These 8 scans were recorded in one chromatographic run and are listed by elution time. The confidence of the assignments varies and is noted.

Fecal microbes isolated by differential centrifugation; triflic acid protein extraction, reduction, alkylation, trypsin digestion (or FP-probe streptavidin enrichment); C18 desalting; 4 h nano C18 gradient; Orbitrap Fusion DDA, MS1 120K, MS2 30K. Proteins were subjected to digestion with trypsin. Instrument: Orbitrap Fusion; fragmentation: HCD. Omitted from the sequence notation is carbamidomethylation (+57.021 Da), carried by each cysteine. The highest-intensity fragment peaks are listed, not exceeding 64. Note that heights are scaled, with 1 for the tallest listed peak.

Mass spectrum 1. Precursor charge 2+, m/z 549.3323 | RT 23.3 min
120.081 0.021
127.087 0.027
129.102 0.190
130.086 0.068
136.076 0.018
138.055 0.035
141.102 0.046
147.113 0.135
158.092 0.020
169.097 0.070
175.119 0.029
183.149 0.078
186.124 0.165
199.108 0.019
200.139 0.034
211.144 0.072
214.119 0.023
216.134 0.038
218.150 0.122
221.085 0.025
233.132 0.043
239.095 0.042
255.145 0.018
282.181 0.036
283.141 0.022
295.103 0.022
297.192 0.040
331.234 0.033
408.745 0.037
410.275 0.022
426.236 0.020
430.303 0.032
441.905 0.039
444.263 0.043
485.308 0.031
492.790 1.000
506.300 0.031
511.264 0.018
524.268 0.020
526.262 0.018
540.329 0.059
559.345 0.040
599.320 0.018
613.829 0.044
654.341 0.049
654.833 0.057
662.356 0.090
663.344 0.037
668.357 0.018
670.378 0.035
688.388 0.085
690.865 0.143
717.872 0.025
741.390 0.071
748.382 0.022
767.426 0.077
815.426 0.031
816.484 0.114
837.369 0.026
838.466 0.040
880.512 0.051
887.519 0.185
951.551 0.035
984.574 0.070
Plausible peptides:
#1 LPAKEEVLAK	99%
Cleavages seen: 9 of 9 | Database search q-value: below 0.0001
Interpreted peaks:
y1-H2O 129.102
y1-NH3 130.086
PA-CO internal 141.102
y1 147.113
PA internal 169.097
a2 183.149
y2-H2O 200.139
b2 211.144
y2 218.150
b3 282.181
PAK internal 297.192
y3 331.234
y7(2+) 408.745
b4 410.275
PAKE internal 426.236
y4 430.303
y8(2+) 444.263
y9(2+) 492.790
prec-H2O(2+) 540.329
y5 559.345
PAKEEV internal 654.341
b6 668.357
y6-H2O 670.378
y6 688.388
b7 767.426
y7 816.484
b8 880.512
y8 887.519
b9 951.551
y9 984.574

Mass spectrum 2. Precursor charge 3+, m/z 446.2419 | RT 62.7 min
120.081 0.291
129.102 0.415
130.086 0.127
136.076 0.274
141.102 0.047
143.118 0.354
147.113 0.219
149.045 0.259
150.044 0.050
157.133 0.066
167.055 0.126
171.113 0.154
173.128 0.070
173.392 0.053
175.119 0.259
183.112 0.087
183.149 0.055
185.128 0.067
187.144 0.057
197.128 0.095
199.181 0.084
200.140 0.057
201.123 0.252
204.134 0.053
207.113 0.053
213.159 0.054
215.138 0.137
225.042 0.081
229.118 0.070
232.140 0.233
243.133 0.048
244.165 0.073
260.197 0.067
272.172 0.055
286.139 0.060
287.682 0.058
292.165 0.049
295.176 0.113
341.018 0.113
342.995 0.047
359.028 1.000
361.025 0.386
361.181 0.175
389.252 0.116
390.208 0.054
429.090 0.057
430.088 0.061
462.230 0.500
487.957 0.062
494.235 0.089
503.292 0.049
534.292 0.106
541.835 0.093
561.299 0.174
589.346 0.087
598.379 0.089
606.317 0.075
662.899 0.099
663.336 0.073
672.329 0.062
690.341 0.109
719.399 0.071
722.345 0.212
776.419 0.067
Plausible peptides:
#1 YKEILEVTEGR	99%
Cleavages seen: 8 of 10 | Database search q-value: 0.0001
Interpreted peaks:
Imm-Y 136.076
y1 175.119
y2 232.140
b2 292.165
y3 361.181
y4 462.230
b4 534.292
y5 561.299
y6-H2O 672.329
y6 690.341
b6 776.419

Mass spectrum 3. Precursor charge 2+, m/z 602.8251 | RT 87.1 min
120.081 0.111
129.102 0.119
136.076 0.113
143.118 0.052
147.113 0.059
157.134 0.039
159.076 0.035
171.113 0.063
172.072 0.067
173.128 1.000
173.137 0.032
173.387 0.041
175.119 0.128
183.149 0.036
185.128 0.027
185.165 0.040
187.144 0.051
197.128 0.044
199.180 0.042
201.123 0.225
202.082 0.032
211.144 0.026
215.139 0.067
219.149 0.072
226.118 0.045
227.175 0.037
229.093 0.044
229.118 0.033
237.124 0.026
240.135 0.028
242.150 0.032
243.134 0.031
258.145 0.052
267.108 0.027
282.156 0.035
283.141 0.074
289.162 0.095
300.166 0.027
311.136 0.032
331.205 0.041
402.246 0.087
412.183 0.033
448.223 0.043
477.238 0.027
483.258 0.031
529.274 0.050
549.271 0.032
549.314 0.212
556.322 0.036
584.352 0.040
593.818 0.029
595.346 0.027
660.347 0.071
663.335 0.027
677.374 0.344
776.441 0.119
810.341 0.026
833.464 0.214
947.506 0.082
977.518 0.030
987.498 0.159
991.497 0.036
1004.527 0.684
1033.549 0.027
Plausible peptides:
#1 SIGNGVQFLNR	99%
Cleavages seen: 9 of 10 | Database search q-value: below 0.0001
Interpreted peaks:
Imm-F 120.081
IG-CO internal 143.118
IG internal 171.113
GN internal 172.072
a2 173.128
y1 175.119
b2 201.123
GNG internal 229.093
b3-H2O 240.135
b3 258.145
y2 289.162
y3 402.246
b5-NH3 412.183
y4 549.314
prec-H2O(2+) 593.818
y5-NH3 660.347
y5 677.374
y6 776.441
y7 833.464
y8 947.506
y9-NH3 987.498
y9 1004.527

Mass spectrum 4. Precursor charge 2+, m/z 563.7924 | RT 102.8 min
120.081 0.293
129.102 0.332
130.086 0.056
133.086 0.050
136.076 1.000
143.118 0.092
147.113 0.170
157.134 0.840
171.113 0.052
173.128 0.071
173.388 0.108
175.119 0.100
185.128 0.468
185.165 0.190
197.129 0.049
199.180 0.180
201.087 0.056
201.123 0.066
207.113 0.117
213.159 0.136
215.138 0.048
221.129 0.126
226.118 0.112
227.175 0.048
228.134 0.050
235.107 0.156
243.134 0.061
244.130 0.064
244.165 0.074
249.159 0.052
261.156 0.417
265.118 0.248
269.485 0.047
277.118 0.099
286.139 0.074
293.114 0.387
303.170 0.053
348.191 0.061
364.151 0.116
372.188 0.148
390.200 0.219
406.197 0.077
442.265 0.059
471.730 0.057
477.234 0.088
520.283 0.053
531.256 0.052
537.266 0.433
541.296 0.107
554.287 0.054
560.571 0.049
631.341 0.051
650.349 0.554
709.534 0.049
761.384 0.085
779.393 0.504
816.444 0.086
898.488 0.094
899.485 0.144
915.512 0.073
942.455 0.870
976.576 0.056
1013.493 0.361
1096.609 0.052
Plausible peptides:
#1 LAYELFENK	99%
Cleavages seen: 8 of 8 | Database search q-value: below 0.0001
Interpreted peaks:
Imm-F 120.081
y1-H2O 129.102
y1-NH3 130.086
Imm-Y 136.076
y1 147.113
a2 157.134
b2 185.128
AY-CO internal 207.113
EL-CO internal 215.138
AY internal 235.107
EL internal 243.134
y2-NH3 244.130
y2 261.156
YE-CO internal 265.118
FE internal 277.118
YE internal 293.114
b3 348.191
AYE internal 364.151
y3-H2O 372.188
y3 390.200
YEL internal 406.197
y7(2+) 471.730
b4 477.234
y4 537.266
y5 650.349
y6-H2O 761.384
y6 779.393
y7 942.455
y8 1013.493

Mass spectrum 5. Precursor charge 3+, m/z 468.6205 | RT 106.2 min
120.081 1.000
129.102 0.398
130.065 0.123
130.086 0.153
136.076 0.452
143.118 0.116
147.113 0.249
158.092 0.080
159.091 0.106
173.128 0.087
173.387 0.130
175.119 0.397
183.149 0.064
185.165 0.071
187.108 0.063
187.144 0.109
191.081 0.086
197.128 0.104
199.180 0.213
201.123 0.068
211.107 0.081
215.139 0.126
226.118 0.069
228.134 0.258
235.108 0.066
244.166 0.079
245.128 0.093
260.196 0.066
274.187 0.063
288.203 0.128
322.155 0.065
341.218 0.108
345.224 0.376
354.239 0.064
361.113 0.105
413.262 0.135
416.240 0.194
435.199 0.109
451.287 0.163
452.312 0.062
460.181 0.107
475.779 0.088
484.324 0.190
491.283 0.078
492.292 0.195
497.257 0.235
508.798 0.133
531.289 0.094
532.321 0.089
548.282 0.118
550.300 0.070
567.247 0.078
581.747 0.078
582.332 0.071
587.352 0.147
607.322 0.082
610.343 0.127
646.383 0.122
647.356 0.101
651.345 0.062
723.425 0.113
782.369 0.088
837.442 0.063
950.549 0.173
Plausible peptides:
#1 VQLIGGIILHQGR	50%
#2 VQLLGGIILHQGR	50%
Interpreted peaks (first sequence):
y1-NH3 158.092
y1 175.119
b2-NH3 211.107
b2 228.134
b3 341.218
y9(2+) 475.779
y4 497.257
y10(2+) 532.321
y5 610.343
y6 723.425
y9 950.549

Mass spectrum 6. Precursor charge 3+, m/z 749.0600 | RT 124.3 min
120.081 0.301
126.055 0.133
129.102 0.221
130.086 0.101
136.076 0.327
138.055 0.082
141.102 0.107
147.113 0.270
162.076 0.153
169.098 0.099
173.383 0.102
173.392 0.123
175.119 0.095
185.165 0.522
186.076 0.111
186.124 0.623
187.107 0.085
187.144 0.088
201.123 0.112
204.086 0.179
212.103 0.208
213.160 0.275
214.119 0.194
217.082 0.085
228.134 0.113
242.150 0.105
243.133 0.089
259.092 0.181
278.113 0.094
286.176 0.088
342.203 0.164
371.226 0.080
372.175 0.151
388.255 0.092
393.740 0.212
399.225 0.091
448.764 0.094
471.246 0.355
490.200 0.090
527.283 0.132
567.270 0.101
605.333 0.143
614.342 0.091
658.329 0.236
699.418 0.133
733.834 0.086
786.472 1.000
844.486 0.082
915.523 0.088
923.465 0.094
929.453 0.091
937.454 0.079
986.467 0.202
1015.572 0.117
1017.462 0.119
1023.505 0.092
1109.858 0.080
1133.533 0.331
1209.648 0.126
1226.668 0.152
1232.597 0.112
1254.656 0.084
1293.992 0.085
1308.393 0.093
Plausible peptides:
#1 VIEEIGTYNPNTQPSTIQIK	90%
Cleavages seen: 8 of 19 | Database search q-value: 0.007
Interpreted peaks:
y1-H2O 129.102
y1-NH3 130.086
Imm-Y 136.076
y1 147.113
a2 185.165
b2 213.160
b3 342.203
y3-NH3 371.226
IEE internal 372.175
y3 388.255
y7(2+) 393.740
PSTI internal 399.225
y8-H2O(2+) 448.764
b4 471.246
PSTIQ internal 527.283
y11-NH3(2+) 605.333
y7 786.472
y9 1015.572
y11-NH3 1209.648
y11 1226.668

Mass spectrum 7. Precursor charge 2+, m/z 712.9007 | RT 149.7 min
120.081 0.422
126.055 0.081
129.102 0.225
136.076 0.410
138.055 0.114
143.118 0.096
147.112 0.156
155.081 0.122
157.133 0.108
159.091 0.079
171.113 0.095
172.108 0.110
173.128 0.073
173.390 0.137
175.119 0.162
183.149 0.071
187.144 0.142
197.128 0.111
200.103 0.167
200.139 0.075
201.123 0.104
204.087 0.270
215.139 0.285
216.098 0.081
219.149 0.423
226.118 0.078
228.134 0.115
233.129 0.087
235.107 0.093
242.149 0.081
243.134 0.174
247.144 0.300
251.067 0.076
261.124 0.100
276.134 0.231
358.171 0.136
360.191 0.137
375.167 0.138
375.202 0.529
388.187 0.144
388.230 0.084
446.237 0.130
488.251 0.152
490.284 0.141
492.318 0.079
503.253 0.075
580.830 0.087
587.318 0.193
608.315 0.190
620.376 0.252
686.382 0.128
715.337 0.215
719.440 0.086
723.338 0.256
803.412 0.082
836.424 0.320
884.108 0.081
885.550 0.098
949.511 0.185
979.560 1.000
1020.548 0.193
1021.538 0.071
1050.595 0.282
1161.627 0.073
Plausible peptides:
#1 VFQAPYVGAVVFK	99%
Cleavages seen: 7 of 12 | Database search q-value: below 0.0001
Interpreted peaks:
Imm-F 120.081
y1-H2O 129.102
Imm-Y 136.076
AV-CO internal 143.118
y1 147.112
AV internal 171.113
QA-CO internal 172.108
QA internal 200.103
a2 219.149
VGA internal 228.134
PY-CO internal 233.129
b2 247.144
PY internal 261.124
FQ internal 276.134
PYV internal 360.191
b3 375.202
b4 446.237
PYVGA internal 488.251
y9(2+) 490.284
y4 492.318
PYVGAV internal 587.318
y6 620.376
y7 719.440
y9 979.560
y10 1050.595
y11-NH3 1161.627

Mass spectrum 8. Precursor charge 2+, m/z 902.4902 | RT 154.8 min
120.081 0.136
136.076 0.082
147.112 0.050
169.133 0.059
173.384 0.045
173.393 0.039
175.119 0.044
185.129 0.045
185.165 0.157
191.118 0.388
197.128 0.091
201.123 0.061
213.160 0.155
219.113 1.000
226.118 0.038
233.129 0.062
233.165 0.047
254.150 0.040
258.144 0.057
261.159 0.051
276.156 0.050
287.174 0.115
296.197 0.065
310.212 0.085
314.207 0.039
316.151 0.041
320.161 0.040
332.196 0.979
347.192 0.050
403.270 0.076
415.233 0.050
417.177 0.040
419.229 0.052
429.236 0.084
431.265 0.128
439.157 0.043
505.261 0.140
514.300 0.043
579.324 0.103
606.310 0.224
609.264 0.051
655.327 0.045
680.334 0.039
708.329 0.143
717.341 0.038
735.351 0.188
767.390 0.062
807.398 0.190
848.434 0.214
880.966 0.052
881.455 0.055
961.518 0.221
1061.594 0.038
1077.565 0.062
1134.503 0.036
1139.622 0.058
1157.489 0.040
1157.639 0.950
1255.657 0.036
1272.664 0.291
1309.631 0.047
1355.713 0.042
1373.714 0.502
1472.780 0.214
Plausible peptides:
#1 AFIVTDPVLLETGTAEK	99%
Cleavages seen: 13 of 16 | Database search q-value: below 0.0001
Interpreted peaks:
Imm-F 120.081
y1 147.112
PV-CO internal 169.133
IV-CO internal 185.165
a2 191.118
PV internal 197.128
VT internal 201.123
IV internal 213.160
b2 219.113
FI-CO internal 233.165
y2-H2O 258.144
FI internal 261.159
y2 276.156
IVT-H2O internal 296.197
PVL internal 310.212
IVT internal 314.207
VTD internal 316.151
b3 332.196
y3 347.192
a4 403.270
IVTD internal 429.236
b4 431.265
y5 505.261
b5-H2O 514.300
y11(2+) 579.324
y6 606.310
y7-H2O 717.341
y7 735.351
y8 848.434
y9 961.518
y11-H2O 1139.622
y11 1157.639
y12 1272.664
y13-H2O 1355.713
y13 1373.714
y14 1472.780